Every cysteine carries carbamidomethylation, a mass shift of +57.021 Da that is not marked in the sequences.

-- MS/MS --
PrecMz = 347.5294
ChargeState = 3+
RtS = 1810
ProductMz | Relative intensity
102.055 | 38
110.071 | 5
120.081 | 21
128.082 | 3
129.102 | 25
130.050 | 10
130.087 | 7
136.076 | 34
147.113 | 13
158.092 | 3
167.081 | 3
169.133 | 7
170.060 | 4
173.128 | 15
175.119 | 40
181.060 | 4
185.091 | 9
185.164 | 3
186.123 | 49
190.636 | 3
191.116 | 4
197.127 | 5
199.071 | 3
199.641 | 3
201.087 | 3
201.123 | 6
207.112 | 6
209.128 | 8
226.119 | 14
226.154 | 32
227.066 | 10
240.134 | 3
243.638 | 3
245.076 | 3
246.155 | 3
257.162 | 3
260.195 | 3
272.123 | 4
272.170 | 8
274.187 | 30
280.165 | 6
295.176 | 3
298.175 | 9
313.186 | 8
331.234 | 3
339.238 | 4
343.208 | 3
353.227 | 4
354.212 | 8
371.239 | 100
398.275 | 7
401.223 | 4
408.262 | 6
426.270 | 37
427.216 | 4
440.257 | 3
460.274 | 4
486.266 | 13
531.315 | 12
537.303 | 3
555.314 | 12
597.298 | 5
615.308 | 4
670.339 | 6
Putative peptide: KPSIEDPVR (prob. 99%)
Modifications: none; Chemical formula: C45H77N13O15; Precursor error: +0.2 ppm; Cleavages seen: 7 of 8; Precursor neutral mass: 1039.566 Da; Order not fixed by the main ion series: K1-P2
Peak identities: {"175.119": "y1", "274.187": "y2", "371.239": "y3", "186.123": "y3^2+", "486.266": "y4", "243.638": "y4^2+", "615.308": "y5", "226.154": "b2", "313.186": "b3", "426.270": "b4", "555.314": "b5", "670.339": "b6", "158.092": "y1-NH3", "257.162": "y2-NH3", "353.227": "y3-H2O", "354.212": "y3-NH3", "597.298": "y5-H2O", "209.128": "b2-NH3", "295.176": "b3-H2O", "408.262": "b4-H2O", "537.303": "b5-H2O", "398.275": "a4", "167.081": "int PS-H2O", "169.133": "int PV-CO", "173.128": "int SI-CO", "185.091": "int PS", "197.127": "int PV", "201.123": "int SI", "227.066": "int ED-H2O", "245.076": "int ED", "280.165": "int PSI-H2O", "298.175": "int PSI", "427.216": "int PSIE", "102.055": "E immonium"}

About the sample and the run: Origin (species): Marchantia polymorpha. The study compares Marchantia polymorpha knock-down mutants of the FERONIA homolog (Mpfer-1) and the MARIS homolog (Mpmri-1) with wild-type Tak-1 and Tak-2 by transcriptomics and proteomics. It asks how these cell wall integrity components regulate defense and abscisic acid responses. Sample details: run type: fraction series; material: thallus with rhizoids; pooled conditions: Tak-1, Tak-2, Mpfer-1, Mpmri-1; extract: strong cation exchange fractionation; fraction: SCX fraction 8. Digested with trypsin. Spectra were acquired by HCD fragmentation; the instrument was Q Exactive Plus.